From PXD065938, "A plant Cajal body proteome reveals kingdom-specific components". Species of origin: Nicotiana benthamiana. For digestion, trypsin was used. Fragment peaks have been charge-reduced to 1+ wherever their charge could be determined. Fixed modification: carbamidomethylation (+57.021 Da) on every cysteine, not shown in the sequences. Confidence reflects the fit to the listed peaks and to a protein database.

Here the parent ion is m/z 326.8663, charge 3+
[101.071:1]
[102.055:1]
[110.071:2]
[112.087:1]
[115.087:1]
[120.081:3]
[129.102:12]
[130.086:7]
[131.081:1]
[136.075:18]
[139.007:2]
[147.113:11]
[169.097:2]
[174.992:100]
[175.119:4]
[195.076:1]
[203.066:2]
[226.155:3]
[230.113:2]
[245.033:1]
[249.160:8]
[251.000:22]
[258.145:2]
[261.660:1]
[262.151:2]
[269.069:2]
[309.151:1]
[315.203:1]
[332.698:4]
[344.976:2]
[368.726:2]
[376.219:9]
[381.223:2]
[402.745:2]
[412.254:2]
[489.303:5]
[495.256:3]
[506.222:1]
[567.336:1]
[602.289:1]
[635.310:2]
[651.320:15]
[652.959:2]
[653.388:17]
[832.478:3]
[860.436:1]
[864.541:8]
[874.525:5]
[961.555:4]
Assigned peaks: 112.087 R-NH3 immonium | 129.102 y1-H2O+ | 130.086 y1-NH3+ | 147.113 y1+ | 315.203 y3+ | 332.698 b6++ | 368.726 y7++ | 381.223 b7++ | 412.254 y4+ | 567.336 b5+ | 832.478 b8+ | 864.541 y8+
Assignment: NKRPAPPAK, probability 0.90
Modifications: none | Formula: C43H75N15O11 | Explained intensity: 18% | Peptide ends: one end was not made by the enzyme | Stretches of unproven order: R3-A5